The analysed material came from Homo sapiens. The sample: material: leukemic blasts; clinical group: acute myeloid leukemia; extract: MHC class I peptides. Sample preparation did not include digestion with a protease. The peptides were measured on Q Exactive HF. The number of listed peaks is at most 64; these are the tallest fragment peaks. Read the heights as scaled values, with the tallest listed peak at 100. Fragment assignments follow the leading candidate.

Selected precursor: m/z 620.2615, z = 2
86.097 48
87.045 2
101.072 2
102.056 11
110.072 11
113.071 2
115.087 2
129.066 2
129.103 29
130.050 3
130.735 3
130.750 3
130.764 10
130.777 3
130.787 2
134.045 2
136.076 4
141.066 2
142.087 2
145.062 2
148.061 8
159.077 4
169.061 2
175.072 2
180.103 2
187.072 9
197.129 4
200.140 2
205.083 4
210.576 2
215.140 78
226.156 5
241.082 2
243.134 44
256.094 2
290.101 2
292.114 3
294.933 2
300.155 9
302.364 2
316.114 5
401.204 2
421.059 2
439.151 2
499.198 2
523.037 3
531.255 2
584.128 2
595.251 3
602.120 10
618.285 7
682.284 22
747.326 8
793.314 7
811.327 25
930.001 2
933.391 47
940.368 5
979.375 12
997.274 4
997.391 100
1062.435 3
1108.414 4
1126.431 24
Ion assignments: 86.097: immonium L/I; 102.056: immonium E; 130.050: y1-H2O; 145.062: internal SG; 148.061: y1; 187.072: y2-H2O; 205.083: y2; 215.140: a2; 243.134: b2; 292.114: y3; 300.155: b3; 316.114: internal EGE; 439.151: y4; 499.198: y9++; 531.255: y5-CH4SO; 595.251: y5; 618.285: y6-CH4SO; 682.284: y6; 747.326: y7-CH4SO; 793.314: y7-H2O; 811.327: y7; 933.391: y9-CH4SO; 940.368: y8; 979.375: y9-H2O; 997.391: y9; 1062.435: y10-CH4SO; 1108.414: y10-H2O; 1126.431: y10
Match: LEGEESRM[Oxidation]SGE
Posterior probability: 99%
Could also be: nothing close
Modified residues: oxidation on M8; Chemical formula: C47H78N14O23S; Monoisotopic mass: 1238.5085 Da; Error: -0.0 ppm; Intensity explained: 79%; Cleavages seen: 10 of 10; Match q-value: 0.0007; Observed mass: 1238.508 Da; Order taken from the database: none